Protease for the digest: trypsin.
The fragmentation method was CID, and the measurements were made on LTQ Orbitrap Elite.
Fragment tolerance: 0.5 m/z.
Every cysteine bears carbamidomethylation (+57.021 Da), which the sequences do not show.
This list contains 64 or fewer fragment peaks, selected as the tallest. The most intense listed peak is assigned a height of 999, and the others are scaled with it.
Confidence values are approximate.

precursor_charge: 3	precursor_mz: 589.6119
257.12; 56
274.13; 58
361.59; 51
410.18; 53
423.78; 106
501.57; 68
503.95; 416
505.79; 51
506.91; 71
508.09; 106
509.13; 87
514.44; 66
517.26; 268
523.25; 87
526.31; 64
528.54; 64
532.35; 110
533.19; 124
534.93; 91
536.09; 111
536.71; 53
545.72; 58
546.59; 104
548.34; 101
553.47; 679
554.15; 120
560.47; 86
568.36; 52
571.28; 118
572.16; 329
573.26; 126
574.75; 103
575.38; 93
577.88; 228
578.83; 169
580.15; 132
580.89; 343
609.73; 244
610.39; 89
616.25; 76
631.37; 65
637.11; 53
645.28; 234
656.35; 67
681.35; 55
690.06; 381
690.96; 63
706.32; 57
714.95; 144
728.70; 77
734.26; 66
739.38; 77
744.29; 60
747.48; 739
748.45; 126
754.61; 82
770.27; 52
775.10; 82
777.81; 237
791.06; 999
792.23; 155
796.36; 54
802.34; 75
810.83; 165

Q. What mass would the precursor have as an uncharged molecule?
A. Mass (neutral) 1765.814 Da, computed as (m/z − 1.00728) × 3.

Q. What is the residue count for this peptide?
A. 14 residues in total.

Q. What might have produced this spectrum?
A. WSDCIVCNTLKNEK
Certainty: 0.99

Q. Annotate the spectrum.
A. 791.06 = y13²⁺ | 747.48 = y12²⁺ | 553.47 = y9²⁺ | 503.95 = y8²⁺ | 690.06 = y11²⁺ | 609.73 = y10²⁺ | 810.83 = b13²⁺ | 423.78 = y7²⁺ | 631.37 = y5 | 274.13 = b2

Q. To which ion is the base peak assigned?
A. Identity of m/z 791.06: y13²⁺ - the last 13 residues (SDCIVCNTLKNEK), charge 2+.

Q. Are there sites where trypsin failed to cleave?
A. 1 left uncut: after K11.

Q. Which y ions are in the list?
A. y5, y7, y8, y9, y10, y11, y12 and y13.